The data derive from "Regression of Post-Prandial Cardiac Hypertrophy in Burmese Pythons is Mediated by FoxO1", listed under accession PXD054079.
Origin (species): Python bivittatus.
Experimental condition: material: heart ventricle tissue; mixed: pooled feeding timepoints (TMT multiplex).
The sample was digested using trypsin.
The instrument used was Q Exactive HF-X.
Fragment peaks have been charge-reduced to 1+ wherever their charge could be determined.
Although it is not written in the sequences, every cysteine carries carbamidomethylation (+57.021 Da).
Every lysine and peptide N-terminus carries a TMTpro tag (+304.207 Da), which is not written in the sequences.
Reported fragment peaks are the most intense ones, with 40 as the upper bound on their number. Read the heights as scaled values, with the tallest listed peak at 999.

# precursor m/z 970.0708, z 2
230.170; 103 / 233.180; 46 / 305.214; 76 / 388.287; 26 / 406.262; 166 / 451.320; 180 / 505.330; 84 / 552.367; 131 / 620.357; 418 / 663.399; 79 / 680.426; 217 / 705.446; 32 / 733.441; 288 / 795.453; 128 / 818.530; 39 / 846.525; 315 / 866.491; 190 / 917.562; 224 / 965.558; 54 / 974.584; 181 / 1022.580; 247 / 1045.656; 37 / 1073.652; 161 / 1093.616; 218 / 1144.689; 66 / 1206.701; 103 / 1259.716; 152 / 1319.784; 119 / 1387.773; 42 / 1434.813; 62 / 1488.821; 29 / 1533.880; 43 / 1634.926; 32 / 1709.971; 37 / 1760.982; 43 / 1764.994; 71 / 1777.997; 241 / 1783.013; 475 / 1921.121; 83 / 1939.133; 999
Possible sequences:
#1 TVDLLAGVADQTK - 99%
Modified residues: only the fixed ones
Monoisotopic mass: 1938.1283 Da
Backbone bonds with an ion: 12 of 12
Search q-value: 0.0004
Fragment annotation:
230.170; 103 <n/a> / 233.180; 46 <n/a> / 305.214; 76 <intact tag> / 388.287; 26 <n/a> / 406.262; 166 <b1> / 451.320; 180 <y1> / 505.330; 84 <b2> / 552.367; 131 <y2> / 620.357; 418 <b3> / 663.399; 79 <y3-NH3> / 680.426; 217 <y3> / 705.446; 32 <a4> / 733.441; 288 <b4> / 795.453; 128 <y4> / 818.530; 39 <a5> / 846.525; 315 <b5> / 866.491; 190 <y5> / 917.562; 224 <b6> / 965.558; 54 <y6> / 974.584; 181 <b7> / 1022.580; 247 <y7> / 1045.656; 37 <a8> / 1073.652; 161 <b8> / 1093.616; 218 <y8> / 1144.689; 66 <b9> / 1206.701; 103 <y9> / 1259.716; 152 <b10> / 1319.784; 119 <y10> / 1387.773; 42 <b11> / 1434.813; 62 <y11> / 1488.821; 29 <b12> / 1533.880; 43 <y12> / 1634.926; 32 <n/a> / 1709.971; 37 <n/a> / 1760.982; 43 <n/a> / 1764.994; 71 <n/a> / 1777.997; 241 <n/a> / 1783.013; 475 <n/a> / 1921.121; 83 <n/a> / 1939.133; 999 <parent>